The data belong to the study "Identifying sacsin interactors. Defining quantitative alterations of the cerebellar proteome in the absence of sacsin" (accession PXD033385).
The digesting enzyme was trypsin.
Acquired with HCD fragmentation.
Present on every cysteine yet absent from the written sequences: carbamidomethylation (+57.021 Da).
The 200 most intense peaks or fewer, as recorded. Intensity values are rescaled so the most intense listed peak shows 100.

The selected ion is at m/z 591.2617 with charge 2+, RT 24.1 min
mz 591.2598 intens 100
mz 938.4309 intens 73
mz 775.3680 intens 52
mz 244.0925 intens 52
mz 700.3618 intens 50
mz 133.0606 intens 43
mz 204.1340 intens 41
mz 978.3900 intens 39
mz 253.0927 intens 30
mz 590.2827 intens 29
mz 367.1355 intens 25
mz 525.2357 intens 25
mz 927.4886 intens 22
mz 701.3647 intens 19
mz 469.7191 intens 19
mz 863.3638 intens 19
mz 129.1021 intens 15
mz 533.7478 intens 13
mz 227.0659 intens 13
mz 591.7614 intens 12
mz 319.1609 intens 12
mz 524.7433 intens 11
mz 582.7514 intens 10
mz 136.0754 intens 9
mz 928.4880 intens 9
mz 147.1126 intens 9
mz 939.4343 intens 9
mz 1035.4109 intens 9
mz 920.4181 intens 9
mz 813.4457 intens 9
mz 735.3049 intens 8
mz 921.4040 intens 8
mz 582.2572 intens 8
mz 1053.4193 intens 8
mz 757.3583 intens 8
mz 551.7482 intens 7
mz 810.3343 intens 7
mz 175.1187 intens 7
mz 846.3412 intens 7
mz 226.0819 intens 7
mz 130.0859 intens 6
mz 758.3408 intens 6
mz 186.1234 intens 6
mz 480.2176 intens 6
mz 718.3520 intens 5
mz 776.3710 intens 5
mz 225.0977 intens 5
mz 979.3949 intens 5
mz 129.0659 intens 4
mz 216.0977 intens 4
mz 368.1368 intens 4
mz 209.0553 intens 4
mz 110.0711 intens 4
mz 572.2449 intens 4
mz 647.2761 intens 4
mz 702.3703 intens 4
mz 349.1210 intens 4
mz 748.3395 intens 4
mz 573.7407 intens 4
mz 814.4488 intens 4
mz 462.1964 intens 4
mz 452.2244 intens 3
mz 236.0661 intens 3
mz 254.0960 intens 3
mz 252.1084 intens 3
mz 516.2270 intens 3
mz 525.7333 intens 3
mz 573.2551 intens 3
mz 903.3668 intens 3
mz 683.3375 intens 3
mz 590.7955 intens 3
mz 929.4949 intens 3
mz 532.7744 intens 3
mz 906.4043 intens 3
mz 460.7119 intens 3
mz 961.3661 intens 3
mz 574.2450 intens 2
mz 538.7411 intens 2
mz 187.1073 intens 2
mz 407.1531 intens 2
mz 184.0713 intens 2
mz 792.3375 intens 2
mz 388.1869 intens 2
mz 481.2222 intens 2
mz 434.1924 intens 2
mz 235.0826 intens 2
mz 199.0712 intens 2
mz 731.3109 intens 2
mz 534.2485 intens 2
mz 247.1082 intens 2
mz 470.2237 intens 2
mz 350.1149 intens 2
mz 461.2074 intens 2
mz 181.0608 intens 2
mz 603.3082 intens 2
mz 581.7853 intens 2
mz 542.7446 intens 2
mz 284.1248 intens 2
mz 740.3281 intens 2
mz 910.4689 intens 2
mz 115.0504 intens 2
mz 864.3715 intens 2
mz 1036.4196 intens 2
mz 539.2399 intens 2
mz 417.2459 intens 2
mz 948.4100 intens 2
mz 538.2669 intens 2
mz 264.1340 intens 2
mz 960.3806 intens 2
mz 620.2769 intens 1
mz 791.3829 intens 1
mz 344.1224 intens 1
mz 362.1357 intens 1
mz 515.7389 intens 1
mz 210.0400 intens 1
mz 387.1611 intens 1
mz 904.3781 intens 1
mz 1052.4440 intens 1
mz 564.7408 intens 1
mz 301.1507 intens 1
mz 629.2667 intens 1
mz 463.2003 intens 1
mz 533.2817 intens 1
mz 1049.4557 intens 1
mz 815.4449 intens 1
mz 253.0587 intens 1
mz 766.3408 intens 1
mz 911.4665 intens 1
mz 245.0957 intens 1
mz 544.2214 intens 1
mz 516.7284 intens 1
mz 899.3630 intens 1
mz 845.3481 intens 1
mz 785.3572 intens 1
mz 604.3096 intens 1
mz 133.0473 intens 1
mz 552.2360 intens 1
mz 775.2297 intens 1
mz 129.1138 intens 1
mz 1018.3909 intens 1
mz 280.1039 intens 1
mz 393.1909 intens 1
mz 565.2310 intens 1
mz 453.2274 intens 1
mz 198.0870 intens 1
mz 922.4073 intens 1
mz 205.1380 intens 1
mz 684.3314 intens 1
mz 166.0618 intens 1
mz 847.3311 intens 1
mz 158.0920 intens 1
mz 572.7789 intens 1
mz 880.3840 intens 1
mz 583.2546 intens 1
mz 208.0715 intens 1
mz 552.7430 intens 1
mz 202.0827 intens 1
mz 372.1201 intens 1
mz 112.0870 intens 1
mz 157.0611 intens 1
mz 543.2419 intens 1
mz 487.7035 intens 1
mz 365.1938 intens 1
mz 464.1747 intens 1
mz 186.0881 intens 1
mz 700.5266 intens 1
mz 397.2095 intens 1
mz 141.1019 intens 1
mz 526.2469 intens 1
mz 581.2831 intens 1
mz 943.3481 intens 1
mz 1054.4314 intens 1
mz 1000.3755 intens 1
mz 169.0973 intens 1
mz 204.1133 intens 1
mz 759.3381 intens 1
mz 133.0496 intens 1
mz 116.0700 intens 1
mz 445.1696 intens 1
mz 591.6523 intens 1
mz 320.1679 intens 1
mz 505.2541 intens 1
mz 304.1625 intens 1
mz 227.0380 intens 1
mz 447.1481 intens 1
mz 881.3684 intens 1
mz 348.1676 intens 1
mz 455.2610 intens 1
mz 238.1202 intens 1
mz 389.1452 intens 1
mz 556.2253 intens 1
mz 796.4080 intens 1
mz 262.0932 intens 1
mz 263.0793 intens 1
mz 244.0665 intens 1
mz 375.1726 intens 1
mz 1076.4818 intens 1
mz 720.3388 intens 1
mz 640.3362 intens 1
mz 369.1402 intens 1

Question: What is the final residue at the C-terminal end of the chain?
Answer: K, lysine.

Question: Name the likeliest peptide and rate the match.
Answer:
1. DQYGQRDDGK [high]

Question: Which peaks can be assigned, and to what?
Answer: 591.2598 precursor^2 | 938.4309 y8 | 775.3680 y7 | 244.0925 b2 | 204.1340 y2 | 978.3900 b8 | 525.2357 y9-NH3^2 | 469.7191 y8^2 | 863.3638 b7 | 129.1021 y1-H2O | 533.7478 y9^2 | 227.0659 b2-NH3 | 591.7614 precursor^2 iso1 | 319.1609 y3 | 524.7433 y9-H2O^2 | 582.7514 precursor-NH3^2 | 136.0754 imm(Y) | 147.1126 y1 | 939.4343 y8 iso1 | 1035.4109 b9 | 920.4181 y8-H2O | 921.4040 y8-NH3 | 582.2572 precursor-H2O^2 | 757.3583 y7-H2O | 846.3412 b7-NH3 | 226.0819 b2-H2O | 130.0859 y1-NH3 | 758.3408 y7-NH3 | 186.1234 y2-H2O | 718.3520 y6 | 776.3710 y7 iso1 | 979.3949 b8 iso1 | 216.0977 a2 | 748.3395 b6 | 525.7333 y9-NH3^2 iso1 | 460.7119 y8-H2O^2 | 961.3661 b8-NH3 | 187.1073 y2-NH3 | 407.1531 b3 | 388.1869 y7^2 | 434.1924 y4 | 731.3109 b6-NH3 | 534.2485 y9^2 iso1 | 470.2237 y8^2 iso1 | 461.2074 y8-NH3^2 | 864.3715 b7 iso1 | 1036.4196 b9 iso1 | 960.3806 b8-H2O | 387.1611 internal RDD | 301.1507 y3-H2O | 1049.4557 y9-NH3 | 245.0957 b2 iso1 | 845.3481 b7-H2O | 129.1138 imm(R) | 1018.3909 b9-NH3 | 922.4073 y8-NH3 iso1 | 205.1380 y2 iso1 | 158.0920 internal GQ-CO | 583.2546 precursor-NH3^2 iso1 | 112.0870 imm(R-NH3) | 464.1747 b4 | 186.0881 internal GQ | 759.3381 y7-NH3 iso1 | 505.2541 internal YGQR | 447.1481 b4-NH3 | 389.1452 b3-H2O | 720.3388 a6

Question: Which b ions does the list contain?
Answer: b2, b3, b4, b6, b7, b8 and b9.

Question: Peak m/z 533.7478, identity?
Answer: m/z 533.7478 represents y9^2, namely the last 9 residues (QYGQRDDGK), charge 2+.